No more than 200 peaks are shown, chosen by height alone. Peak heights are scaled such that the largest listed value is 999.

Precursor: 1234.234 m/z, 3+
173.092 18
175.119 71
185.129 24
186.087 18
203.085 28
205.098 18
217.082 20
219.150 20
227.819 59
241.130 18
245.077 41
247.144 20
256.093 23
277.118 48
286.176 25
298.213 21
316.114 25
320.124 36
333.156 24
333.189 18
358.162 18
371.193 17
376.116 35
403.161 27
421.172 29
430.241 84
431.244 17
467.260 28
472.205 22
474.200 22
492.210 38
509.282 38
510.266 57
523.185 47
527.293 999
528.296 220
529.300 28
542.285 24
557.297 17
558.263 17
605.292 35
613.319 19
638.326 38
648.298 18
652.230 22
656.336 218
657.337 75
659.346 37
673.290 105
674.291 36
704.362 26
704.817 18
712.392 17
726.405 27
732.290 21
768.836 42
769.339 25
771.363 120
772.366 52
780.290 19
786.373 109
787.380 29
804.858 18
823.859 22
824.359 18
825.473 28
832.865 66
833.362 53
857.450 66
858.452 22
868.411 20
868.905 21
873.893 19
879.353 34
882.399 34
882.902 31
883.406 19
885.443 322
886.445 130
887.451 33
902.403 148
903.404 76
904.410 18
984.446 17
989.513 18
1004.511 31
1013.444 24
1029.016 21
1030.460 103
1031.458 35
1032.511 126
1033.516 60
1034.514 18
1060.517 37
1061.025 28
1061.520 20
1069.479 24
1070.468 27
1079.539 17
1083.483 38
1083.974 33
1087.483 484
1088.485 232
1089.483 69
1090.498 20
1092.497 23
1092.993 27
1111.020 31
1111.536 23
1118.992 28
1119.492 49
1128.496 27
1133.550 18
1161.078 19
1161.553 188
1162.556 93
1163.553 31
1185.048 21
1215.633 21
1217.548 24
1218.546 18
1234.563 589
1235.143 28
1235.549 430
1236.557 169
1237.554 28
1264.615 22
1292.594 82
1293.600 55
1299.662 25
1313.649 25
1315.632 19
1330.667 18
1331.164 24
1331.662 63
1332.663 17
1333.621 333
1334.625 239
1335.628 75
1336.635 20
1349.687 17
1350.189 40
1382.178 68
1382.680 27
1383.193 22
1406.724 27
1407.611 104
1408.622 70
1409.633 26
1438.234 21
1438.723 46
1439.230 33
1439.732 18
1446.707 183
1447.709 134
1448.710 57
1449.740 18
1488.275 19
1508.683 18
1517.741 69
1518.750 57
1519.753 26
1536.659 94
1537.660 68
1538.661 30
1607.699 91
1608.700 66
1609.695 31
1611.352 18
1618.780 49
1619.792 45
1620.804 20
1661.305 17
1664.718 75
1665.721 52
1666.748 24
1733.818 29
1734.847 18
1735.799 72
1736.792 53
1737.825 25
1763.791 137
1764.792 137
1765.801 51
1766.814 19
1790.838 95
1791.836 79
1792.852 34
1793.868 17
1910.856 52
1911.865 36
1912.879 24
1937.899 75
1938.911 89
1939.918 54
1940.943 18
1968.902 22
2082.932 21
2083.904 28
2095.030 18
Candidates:
- TREGNDLVFEMDEAGVFGDTALVFGQMDEPPGTR 99%
Formula: C159H242N42O56S2; Matched intensity: 73%; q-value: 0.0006; Observed mass: 3699.680 Da; Stretches of unproven order: T1-N5, V23-F24, G32-T33
Assignments:
173.09	int(TA)
175.12	y1
186.09	int(GQ)
205.10	int(FG)
217.08	int(DT)
219.15	int(VF-CO)
241.13	b2-NH3
245.08	int(DE)
247.14	int(VF)
277.12	int(FE)
286.18	int(TAL)
316.11	int(DEA)
320.12	int(FGD)
333.16	int(FGQ)
333.19	y3
376.12	int(EMD)
421.17	int(FGDT)
430.24	y4
431.24	y4 isotope
509.28	y5-H2O
510.27	y5-NH3
523.19	int(FEMD)
527.29	y5
528.30	y5 isotope
529.30	y5 2nd isotope
558.26	b5
638.33	y6-H2O
656.34	y6
657.34	y6 isotope
673.29	b6
674.29	b6 isotope
768.84	b13++
769.34	b13++ isotope
771.36	y7
772.37	y7 isotope
786.37	b7
787.38	b7 isotope
823.86	b15-H2O++
824.36	b15-H2O++ isotope
832.87	b15++
833.36	b15++ isotope
857.45	a8
858.45	a8 isotope
868.41	b8-NH3
873.89	b16-NH3++
882.40	b16++
882.90	b16++ isotope
883.41	b16++ 2nd isotope
885.44	b8
886.45	b8 isotope
887.45	b8 2nd isotope
902.40	y8
903.40	y8 isotope
904.41	y8 2nd isotope
984.45	b18++
1004.51	a9
1013.44	y9-NH3
1030.46	y9
1031.46	y9 isotope
1032.51	b9
1033.52	b9 isotope
1034.51	b9 2nd isotope
1069.48	y10-H2O
1083.48	b20-H2O++
1087.48	y10
1088.49	y10 isotope
1089.48	y10 2nd isotope
1118.99	b21-H2O++
1119.49	b21-NH3++
1161.55	b10
1162.56	b10 isotope
1163.55	b10 2nd isotope
1292.59	b11
1293.60	b11 isotope
1333.62	y12
1334.63	y12 isotope
1335.63	y12 2nd isotope
1336.64	y12 3rd isotope
1407.61	b12
1408.62	b12 isotope
1409.63	b12 2nd isotope
1446.71	y13
1447.71	y13 isotope
1448.71	y13 2nd isotope
1517.74	y14
1518.75	y14 isotope
1519.75	y14 2nd isotope
1536.66	b13
1537.66	b13 isotope
1538.66	b13 2nd isotope
1607.70	b14
1608.70	b14 isotope
1609.70	b14 2nd isotope
1618.78	y15
1619.79	y15 isotope
1620.80	y15 2nd isotope
1664.72	b15
1665.72	b15 isotope
1733.82	y16
1735.80	a16
1736.79	a16 isotope
1763.79	b16
1764.79	b16 isotope
1765.80	b16 2nd isotope
1766.81	b16 3rd isotope
1790.84	y17
1791.84	y17 isotope
1792.85	y17 2nd isotope
1793.87	y17 3rd isotope
1910.86	b17
1911.87	b17 isotope
1912.88	b17 2nd isotope
1937.90	y18
1938.91	y18 isotope
1939.92	y18 2nd isotope
Further peaks fit a co-eluting peptide: AILEDLAVLTGGQVVTPDM[Oxidation]GMKLDQVTLDELGNAR (3+), giving b2 185.13, b3 298.21, b5 542.29, y6 659.35, b7 726.41, b8 825.47, y11 1215.63, y12 1330.67

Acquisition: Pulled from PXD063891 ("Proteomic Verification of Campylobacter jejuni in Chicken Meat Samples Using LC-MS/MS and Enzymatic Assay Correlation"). Sample details: material: bacterial colonies isolated from retail chicken meat; medium: selective agar, microaerobic, 37 °C; extract: whole-cell lysate, in-gel trypsin digest. The digestion used trypsin. The data come from Orbitrap Exploris 240.